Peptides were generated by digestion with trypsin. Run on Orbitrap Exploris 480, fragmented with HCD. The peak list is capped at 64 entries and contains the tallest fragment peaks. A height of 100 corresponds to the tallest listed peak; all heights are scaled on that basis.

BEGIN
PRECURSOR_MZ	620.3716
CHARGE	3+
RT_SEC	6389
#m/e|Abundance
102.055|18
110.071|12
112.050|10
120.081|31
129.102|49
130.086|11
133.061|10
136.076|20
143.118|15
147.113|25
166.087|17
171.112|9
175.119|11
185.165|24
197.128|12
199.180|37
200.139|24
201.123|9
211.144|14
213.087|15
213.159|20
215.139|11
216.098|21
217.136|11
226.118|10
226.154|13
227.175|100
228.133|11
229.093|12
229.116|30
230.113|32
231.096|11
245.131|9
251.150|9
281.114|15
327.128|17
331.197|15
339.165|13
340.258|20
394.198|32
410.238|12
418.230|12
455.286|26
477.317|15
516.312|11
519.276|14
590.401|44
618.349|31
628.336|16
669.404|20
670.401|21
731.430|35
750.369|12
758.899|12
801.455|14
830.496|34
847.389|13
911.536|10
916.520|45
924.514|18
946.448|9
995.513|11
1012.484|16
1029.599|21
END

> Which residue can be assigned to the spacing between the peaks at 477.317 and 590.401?
They sit 113.084 apart, and that matches leucine or isoleucine (L/I) (residue mass 113.084).

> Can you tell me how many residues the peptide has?
Length: 18 residues.

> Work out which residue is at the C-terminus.
S, that is, serine.

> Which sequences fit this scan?
HLILLPGDGIVLVTSPKS
Match confidence: almost certain, 99%
Alternatives: nothing close

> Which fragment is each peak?
| m/z | ion |
|---|---|
| 916.52 | b9 |
| 590.40 | b5 |
| 731.43 | y7 |
| 830.50 | y8 |
| 618.35 | y6 |
| 1029.60 | b10 |
| 340.26 | int(LIL) |
| 327.13 | int(PGDG) |
| 477.32 | b4 |
| 331.20 | y3 |
| 519.28 | y5 |
| 418.23 | y4 |
| 110.07 | immonium H |
| 251.15 | b2 |

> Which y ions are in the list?
y3, y4, y5, y6, y7 and y8.

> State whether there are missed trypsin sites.
1 missed, following K17.

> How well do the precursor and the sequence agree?
Calculation gives m/z 620.3715, hence an error of +0.1 ppm.